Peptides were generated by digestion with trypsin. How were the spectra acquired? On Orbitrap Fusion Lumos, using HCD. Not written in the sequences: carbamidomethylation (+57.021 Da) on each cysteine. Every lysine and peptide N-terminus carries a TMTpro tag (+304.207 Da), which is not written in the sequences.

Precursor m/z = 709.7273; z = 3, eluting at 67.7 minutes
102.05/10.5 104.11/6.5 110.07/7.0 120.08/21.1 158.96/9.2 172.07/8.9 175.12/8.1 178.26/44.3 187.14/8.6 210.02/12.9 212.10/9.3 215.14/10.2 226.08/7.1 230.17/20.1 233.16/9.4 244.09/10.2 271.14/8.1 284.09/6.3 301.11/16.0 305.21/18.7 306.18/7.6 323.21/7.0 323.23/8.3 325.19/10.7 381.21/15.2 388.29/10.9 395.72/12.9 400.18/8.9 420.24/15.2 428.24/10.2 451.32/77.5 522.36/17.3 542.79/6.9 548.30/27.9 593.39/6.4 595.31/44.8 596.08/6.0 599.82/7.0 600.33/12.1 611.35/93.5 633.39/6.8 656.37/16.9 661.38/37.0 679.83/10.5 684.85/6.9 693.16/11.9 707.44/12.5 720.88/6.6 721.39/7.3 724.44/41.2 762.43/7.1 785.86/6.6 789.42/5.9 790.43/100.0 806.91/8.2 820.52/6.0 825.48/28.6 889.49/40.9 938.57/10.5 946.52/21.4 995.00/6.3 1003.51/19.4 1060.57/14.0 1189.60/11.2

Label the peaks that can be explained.
451.32 -> y1 +K, 611.35 -> y2 +C, 306.18 -> y2^2, 724.44 -> y3 +L, 825.48 -> y4 +T, 938.57 -> y5 +L, 420.24 -> b1 +D, 548.30 -> b2 +Q, 661.38 -> b3 +L, 790.43 -> b4 +E, 889.49 -> b5 +V, 946.52 -> b6 +G, 1060.57 -> b7 +N, 1189.60 -> b8 +E, 633.39 -> a3, 762.43 -> a4, 172.07 -> internal GN, 187.14 -> internal LT-CO, 215.14 -> internal LT, 226.08 -> internal NE-H2O, 244.09 -> internal NE, 271.14 -> internal VGN, 301.11 -> internal GNE, 400.18 -> internal EVGN, 102.05 -> E immonium, 305.21 -> cleaved tag

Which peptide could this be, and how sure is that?
DQLEVGNELTLCK
Confidence in the match: 99%

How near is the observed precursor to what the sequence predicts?
m/z (calc) = 709.7252; error = +2.9 ppm.

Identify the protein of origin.
Cathepsin D (Ctsd, P18242), residues 273 to 285 (shared; other genes: 1).

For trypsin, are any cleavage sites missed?
It has none.